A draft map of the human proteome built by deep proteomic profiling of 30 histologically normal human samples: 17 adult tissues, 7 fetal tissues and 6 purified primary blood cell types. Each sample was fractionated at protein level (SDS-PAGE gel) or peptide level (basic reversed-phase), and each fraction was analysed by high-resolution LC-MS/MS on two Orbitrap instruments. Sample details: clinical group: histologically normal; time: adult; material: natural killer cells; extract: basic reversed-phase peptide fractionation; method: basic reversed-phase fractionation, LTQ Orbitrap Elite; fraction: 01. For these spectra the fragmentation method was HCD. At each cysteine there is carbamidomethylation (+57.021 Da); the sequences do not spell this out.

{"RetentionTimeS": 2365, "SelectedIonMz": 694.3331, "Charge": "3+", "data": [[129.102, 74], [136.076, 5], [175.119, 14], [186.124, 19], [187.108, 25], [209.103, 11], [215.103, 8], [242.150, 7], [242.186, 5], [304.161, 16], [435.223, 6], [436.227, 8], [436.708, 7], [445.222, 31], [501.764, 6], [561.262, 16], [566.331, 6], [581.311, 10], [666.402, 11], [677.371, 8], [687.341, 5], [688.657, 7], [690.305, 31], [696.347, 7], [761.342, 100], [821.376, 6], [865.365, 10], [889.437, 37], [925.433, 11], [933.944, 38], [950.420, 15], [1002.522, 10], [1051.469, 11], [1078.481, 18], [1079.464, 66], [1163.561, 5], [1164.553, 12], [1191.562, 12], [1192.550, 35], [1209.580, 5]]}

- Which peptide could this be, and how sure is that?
  N(+0.98)VSSRFEEEIKAEQEER, probability 99%

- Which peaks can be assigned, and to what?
  y6 at 761.342 | b9 at 1079.464 | y15(2+) at 933.944 | y7 at 889.437 | b10 at 1192.550 | y7(2+) at 445.222 | y5 at 690.305 | a2 at 187.108 | y2 at 304.161 | y4 at 561.262 | b8 at 950.420 | y1 at 175.119 | a10 at 1164.553 | a9 at 1051.469 | y15-17(2+) at 925.433 | y8 at 1002.522 | b2 at 215.103 | y7-17(2+) at 436.708 | p-17(3+) at 688.657 | b12(2+) at 696.347 | y8(2+) at 501.764 | b7 at 821.376 | b12-18(2+) at 687.341 | internal IK at 242.186

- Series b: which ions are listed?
  b2, b7, b8, b9, b10 and b12.

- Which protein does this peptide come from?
  EF-hand domain-containing protein D2 (EFHD2, Q96C19), residues 202 to 218.

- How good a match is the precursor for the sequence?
  Taking 694.3309 as the calculated m/z, the error equals +3.2 ppm.